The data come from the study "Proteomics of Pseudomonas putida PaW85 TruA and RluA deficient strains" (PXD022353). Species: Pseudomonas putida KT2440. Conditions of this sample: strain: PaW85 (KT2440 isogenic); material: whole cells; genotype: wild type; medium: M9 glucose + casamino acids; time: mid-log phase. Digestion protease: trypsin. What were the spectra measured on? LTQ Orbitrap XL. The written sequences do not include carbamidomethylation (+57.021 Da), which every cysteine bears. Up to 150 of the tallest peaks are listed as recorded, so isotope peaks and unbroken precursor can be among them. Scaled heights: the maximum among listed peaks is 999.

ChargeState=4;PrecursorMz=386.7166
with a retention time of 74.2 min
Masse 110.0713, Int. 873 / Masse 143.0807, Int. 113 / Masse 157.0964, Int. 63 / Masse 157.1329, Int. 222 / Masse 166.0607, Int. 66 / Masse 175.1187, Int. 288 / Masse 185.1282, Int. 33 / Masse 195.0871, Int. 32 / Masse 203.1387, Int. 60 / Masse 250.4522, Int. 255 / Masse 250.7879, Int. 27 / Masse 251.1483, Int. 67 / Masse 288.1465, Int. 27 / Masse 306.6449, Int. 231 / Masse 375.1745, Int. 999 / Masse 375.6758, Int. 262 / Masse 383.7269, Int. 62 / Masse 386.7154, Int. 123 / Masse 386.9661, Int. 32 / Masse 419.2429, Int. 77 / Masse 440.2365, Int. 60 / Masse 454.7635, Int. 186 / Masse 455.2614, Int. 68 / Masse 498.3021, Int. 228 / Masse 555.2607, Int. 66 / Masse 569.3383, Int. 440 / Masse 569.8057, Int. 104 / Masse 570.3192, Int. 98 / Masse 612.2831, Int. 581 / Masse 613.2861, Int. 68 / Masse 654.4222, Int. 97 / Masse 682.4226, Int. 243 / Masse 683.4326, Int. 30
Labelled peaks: 175.1187 is y1, 555.2607 is y5, 612.2831 is y6, 306.6449 is y6++, 375.1745 is y7++, 250.4522 is y7+++, 288.1465 is y8+++, 498.3021 is b4, 569.3383 is b5, 682.4226 is b6, 386.7154 is prec++++, 157.1329 is internal AI-CO, 185.1282 is internal AI, 195.0871 is internal HG, 251.1483 is internal IH, 110.0713 is H immonium, 250.7879 is y7+++ isotope, 375.6758 is y7++ isotope, 386.9661 is prec++++ isotope, 613.2861 is y6 isotope
Sequence: VRLEAIIHGGGHER
Posterior probability: 0.99
Theoretical neutral mass: 1542.8379 Da
Backbone bonds with an ion: 7 of 13
Protein match: Cysteine desulfurase IscS (iscS, Q88PK8)
Residues: 224-237
Taxon: Pseudomonas putida
Measured neutral mass: 1542.837 Da
Order not fixed by the main ion series: V1-E4, G10-E13